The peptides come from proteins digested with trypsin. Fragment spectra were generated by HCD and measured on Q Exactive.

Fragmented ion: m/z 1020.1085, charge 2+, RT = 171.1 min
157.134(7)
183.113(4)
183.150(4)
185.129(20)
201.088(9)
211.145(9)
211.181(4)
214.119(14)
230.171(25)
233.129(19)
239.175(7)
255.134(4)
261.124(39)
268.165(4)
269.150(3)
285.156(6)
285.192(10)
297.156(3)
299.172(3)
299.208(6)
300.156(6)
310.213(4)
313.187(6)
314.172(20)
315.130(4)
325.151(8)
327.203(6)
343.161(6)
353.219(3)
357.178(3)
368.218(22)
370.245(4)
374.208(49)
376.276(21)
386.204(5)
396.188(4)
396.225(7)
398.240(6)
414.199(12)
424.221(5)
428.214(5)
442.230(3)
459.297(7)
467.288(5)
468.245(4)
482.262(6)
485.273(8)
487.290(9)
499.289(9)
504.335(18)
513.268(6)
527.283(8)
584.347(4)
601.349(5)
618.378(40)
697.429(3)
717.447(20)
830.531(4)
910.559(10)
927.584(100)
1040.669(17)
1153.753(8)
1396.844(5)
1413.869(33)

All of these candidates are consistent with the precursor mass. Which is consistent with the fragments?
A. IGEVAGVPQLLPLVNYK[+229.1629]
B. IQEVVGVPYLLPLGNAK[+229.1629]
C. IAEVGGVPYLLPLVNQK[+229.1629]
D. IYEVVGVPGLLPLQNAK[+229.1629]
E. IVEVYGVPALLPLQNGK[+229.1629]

C; IAEVGGVPYLLPLVNQK[+229.1629]. The b and y ion matches total 4 for A, 3 for B, 12 for C, 1 for D and 1 for E.

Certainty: almost certain, 99%
Ions assigned: 927.58: y6, 374.21: PYL internal, 618.38: y3, 261.12: PY internal, 1413.87: y10, 230.17: intact tag, 376.28: y1, 185.13: b2, 314.17: b3, 717.45: y4, 233.13: PY-CO internal, 504.34: y2, 1040.67: y7, 214.12: VN internal, 910.56: y6-NH3, 487.29: PYLL internal, 499.29: a6, 211.15: LP internal, 201.09: AE internal, 527.28: b6, 1153.75: y8, 157.13: a2, 313.19: VGGV internal, 343.16: EVGG internal, 300.16: AEV internal, 327.20: LVN internal, 601.35: y3-NH3, 1396.84: y10-NH3, 830.53: y5, 183.15: LP-CO internal, 310.21: PLV internal, 584.35: PYLLP internal, 697.43: PYLLPL internal, 357.18: AEVG internal